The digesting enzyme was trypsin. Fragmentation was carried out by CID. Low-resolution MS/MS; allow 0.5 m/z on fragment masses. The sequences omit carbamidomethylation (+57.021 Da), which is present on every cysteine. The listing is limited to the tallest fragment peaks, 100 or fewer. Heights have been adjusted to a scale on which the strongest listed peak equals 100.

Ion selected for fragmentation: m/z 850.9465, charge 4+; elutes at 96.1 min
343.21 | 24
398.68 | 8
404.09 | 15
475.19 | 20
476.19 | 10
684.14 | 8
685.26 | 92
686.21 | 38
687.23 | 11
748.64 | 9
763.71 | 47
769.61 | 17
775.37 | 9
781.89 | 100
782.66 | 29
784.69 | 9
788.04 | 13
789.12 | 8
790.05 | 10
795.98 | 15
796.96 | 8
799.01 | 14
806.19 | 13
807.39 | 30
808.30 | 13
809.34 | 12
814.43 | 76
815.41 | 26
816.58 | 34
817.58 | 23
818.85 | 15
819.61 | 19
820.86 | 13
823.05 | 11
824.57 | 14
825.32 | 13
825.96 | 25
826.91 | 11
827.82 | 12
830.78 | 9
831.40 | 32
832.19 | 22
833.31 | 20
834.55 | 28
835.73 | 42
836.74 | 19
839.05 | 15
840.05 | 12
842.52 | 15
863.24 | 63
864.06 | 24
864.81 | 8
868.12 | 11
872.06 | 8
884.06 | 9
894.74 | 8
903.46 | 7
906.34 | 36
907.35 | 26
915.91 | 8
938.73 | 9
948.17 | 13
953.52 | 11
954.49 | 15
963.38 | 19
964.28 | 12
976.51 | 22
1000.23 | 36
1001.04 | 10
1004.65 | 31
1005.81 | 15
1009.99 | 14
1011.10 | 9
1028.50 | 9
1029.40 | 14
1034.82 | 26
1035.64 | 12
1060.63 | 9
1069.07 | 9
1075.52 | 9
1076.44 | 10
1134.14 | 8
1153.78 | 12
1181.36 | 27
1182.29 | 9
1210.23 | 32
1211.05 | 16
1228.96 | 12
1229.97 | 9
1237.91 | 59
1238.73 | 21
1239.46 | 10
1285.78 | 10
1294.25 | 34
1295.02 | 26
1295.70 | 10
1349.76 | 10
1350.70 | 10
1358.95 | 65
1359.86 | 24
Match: no reliable match
Observed mass: 3399.757 Da